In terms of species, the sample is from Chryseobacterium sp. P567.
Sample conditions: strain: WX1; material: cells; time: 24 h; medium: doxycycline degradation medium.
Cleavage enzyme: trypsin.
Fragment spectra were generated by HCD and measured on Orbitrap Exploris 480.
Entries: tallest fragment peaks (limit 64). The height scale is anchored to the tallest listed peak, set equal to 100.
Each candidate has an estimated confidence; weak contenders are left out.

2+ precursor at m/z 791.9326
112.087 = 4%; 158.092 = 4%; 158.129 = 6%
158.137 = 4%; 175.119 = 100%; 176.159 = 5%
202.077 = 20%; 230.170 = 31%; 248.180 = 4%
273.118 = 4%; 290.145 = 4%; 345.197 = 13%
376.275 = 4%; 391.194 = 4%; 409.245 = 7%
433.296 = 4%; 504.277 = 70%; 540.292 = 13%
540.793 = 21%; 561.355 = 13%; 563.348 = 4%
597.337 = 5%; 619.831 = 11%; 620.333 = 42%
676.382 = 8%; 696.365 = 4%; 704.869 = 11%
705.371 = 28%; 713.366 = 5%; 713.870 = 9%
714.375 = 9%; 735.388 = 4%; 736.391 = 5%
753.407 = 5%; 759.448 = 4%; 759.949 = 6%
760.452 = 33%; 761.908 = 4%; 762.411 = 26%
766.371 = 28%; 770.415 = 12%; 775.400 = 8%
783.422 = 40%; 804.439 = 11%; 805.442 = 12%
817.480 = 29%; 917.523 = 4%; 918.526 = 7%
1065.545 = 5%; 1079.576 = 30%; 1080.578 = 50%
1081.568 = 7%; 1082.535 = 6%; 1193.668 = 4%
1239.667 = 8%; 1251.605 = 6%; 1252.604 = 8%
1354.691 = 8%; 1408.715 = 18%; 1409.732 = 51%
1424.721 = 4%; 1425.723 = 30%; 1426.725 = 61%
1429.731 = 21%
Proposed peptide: (tmt)-DK(tmt)DFDLTDR 0.90
Theoretical neutral mass: 1581.8404 Da
Explained intensity: 35%
Cleavages seen: 6 of 8
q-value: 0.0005
Source protein: Isoleucine--tRNA ligase (ileS, A0AAD0YX32)
Location: 1066-1074
Order not fixed by the main ion series: K2-D3, F4-D5
Matched peaks:
112.087 R-NH3 immonium
158.092 y(1)-NH3+
175.119 y(1)+
230.170 tag ion
273.118 y(2)-NH3+
290.145 y(2)+
345.197 b(1)+
391.194 y(3)+
504.277 y(4)+
540.292 b(5)++
619.831 y(8)++
704.869 b(8)++
735.388 K(tmt)DFD internal
766.371 y(6)+
817.480 b(3)+
1079.576 b(5)+